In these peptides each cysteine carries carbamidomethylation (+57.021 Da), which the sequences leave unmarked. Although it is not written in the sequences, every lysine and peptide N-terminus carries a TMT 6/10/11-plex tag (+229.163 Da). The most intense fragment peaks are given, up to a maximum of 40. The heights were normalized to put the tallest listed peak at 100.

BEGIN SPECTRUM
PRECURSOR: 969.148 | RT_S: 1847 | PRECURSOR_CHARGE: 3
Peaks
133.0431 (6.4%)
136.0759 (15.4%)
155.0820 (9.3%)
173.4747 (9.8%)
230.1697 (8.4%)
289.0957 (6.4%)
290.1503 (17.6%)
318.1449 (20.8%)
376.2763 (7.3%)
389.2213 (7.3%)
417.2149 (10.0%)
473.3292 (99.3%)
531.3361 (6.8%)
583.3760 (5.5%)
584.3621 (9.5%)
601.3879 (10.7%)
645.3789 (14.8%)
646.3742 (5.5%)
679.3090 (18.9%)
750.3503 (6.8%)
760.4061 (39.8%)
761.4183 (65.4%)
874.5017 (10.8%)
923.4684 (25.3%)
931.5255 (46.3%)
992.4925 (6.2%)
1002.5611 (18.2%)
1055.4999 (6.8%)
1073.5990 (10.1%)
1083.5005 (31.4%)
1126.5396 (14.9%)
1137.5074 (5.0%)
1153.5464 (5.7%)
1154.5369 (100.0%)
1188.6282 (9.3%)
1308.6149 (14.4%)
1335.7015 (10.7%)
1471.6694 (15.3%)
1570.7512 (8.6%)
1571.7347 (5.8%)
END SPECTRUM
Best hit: TSLNN[+0.9840]YCAPGYVFDAAGICQPK
Estimated confidence: 0.98
Formula: C123[13C]8H199N29[15N]2O39S2; Bond coverage: 18 of 21; Precursor neutral mass: 2904.422 Da; Residues the ladder does not order: T1-L3, P9-G10
Fragment matches:
133.0431 C(cam) immonium
136.0759 Y immonium
155.0820 internal PG
230.1697 tag ion
289.0957 internal CQ
318.1449 internal PGY
376.2763 y1
417.2149 internal PGYV
473.3292 y2
531.3361 b3
583.3760 y3-H2O
584.3621 y3-NH3
601.3879 y3
645.3789 b4
679.3090 internal PGYVFD
760.4061 b5
761.4183 y4
874.5017 y5
923.4684 b6
931.5255 y6
1002.5611 y7
1055.4999 a7
1073.5990 y8
1083.5005 b7
1126.5396 a8
1137.5074 b8-NH3
1154.5369 b8
1188.6282 y9
1308.6149 b10
1335.7015 y10
1471.6694 b11
1570.7512 b12

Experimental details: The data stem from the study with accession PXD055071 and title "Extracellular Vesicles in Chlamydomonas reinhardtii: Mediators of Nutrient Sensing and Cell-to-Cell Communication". Sample origin: Chlamydomonas reinhardtii. Sample details: material: extracellular vesicles from culture medium. The digest was prepared with trypsin. The spectra come from Orbitrap Fusion, and fragmentation was by HCD.